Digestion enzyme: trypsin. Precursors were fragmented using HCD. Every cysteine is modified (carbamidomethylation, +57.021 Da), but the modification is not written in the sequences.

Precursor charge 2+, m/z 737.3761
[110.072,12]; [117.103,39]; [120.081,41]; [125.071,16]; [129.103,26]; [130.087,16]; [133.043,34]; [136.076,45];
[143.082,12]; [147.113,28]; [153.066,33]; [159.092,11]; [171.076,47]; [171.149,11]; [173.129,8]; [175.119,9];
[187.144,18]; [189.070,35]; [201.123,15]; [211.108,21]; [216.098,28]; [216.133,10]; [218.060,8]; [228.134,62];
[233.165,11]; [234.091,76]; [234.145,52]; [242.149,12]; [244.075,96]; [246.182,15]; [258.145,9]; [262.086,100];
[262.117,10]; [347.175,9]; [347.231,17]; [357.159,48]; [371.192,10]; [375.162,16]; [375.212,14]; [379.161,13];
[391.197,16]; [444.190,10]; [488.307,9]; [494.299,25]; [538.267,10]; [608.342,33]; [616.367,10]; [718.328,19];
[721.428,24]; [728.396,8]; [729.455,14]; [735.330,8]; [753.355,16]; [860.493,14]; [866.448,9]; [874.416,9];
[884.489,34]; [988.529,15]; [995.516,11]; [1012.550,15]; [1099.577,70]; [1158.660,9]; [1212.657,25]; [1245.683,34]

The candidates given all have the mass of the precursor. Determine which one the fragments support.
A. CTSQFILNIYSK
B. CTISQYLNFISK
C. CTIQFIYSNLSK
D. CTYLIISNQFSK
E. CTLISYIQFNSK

Option B. Matched b and y ions: 4 for A, 11 for B, 6 for C, 4 for D and 5 for E.

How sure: confident
Assignments: {"120.081": "F immonium", "129.103": "y1-H2O", "130.087": "y1-NH3", "133.043": "a1", "136.076": "Y immonium", "147.113": "y1", "173.129": "int IS-CO", "201.123": "int IS", "216.098": "int SQ", "216.133": "y2-H2O", "228.134": "int LN", "234.091": "a2", "234.145": "y2", "244.075": "b2-H2O", "262.086": "b2", "262.117": "int NF", "347.175": "a3", "347.231": "y3", "357.159": "b3-H2O", "379.161": "int SQY", "391.197": "int YLN", "444.190": "b4-H2O", "494.299": "y4", "538.267": "int YLNF", "608.342": "y5", "721.428": "y6", "884.489": "y7", "995.516": "y8-NH3", "1012.550": "y8", "1099.577": "y9", "1212.657": "y10"}